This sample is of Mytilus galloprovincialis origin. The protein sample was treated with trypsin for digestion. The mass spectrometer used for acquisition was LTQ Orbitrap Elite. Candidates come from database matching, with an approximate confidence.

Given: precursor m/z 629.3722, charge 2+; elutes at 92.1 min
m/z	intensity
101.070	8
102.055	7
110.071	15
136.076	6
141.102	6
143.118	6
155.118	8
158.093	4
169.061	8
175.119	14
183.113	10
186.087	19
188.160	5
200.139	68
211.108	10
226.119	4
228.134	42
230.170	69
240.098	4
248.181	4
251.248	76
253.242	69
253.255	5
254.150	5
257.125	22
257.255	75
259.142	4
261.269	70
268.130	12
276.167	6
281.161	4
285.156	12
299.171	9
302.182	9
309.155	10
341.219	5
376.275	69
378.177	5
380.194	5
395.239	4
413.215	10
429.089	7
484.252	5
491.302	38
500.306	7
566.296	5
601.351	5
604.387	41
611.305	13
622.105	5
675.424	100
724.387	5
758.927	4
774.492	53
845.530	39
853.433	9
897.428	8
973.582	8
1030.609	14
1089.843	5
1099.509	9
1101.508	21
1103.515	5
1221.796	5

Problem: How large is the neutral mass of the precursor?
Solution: A neutral mass of 1256.730 Da follows from (m/z − 1.00728) × 2.

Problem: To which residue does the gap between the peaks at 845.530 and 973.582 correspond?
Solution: That is a gap of 128.052, so it matches glutamine (Q) (residue mass 128.059).

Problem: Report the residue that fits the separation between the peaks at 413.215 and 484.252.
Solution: Spacing 71.037 -> alanine (A), residue mass 71.037.

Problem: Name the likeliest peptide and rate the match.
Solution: NLGQAVALDK[TMT6plex] (firm)

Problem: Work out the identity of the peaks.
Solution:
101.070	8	imm. Q
102.055	7	unknown
110.071	15	unknown
136.076	6	unknown
141.102	6	unknown
143.118	6	unknown
155.118	8	unknown
158.093	4	GQ-CO internal
169.061	8	unknown
175.119	14	unknown
183.113	10	unknown
186.087	19	GQ internal
188.160	5	unknown
200.139	68	a2
211.108	10	b2-NH3
226.119	4	unknown
228.134	42	b2
230.170	69	tag ion
240.098	4	unknown
248.181	4	unknown
251.248	76	unknown
253.242	69	unknown
253.255	5	unknown
254.150	5	unknown
257.125	22	GQA internal
257.255	75	unknown
259.142	4	unknown
261.269	70	unknown
268.130	12	b3-NH3
276.167	6	unknown
281.161	4	unknown
285.156	12	b3
299.171	9	LGQ internal
302.182	9	unknown
309.155	10	unknown
341.219	5	unknown
376.275	69	y1
378.177	5	unknown
380.194	5	unknown
395.239	4	unknown
413.215	10	b4
429.089	7	unknown
484.252	5	b5
491.302	38	y2
500.306	7	unknown
566.296	5	b6-NH3
601.351	5	unknown
604.387	41	y3
611.305	13	unknown
622.105	5	unknown
675.424	100	y4
724.387	5	unknown
758.927	4	unknown
774.492	53	y5
845.530	39	y6
853.433	9	unknown
897.428	8	unknown
973.582	8	y7
1030.609	14	y8
1089.843	5	unknown
1099.509	9	unknown
1101.508	21	unknown
1103.515	5	unknown
1221.796	5	unknown